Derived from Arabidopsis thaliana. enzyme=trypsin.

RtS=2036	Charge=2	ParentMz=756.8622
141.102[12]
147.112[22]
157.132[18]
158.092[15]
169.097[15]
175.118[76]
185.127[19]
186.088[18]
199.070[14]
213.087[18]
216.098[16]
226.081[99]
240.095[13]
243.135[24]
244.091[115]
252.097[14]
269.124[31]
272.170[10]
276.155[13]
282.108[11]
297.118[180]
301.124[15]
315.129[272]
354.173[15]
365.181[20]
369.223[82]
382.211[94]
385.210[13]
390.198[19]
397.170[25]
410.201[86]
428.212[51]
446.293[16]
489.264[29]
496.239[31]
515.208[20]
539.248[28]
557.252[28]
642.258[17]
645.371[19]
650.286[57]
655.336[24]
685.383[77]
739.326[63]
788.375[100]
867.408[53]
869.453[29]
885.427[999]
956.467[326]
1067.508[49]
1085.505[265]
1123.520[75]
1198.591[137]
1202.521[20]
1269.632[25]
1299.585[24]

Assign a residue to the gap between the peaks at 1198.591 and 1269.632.
It works out to 71.041, which fits alanine (A) (residue mass 71.037).

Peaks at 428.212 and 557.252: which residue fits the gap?
That is a gap of 129.040, so it matches glutamate (E) (residue mass 129.043).

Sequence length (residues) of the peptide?
Peptide length = 14 residues.

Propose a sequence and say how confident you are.
ENAIEAPPSDVQDK (prob. 99%)

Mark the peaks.
147.11 [y_1]; 390.20 [y_3]; 489.26 [y_4]; 788.38 [y_7]; 885.43 [y_8]; 956.47 [y_9]; 1085.51 [y_10]; 1198.59 [y_11]; 1269.63 [y_12]; 244.09 [b_2]; 315.13 [b_3]; 428.21 [b_4]; 557.25 [b_5]; 1123.52 [b_11]; 226.08 [b_2-18]; 297.12 [b_3-18]; 410.20 [b_4-18]; 539.25 [b_5-18]; 216.10 [a_2]; 141.10 [internal AP-28]; 157.13 [internal AI-28]; 158.09 [internal NA-28]; 169.10 [internal AP]; 185.13 [internal AI]; 186.09 [internal NA]; 243.14 [internal IE]; 397.17 [internal PPSD]; 496.24 [internal PPSDV]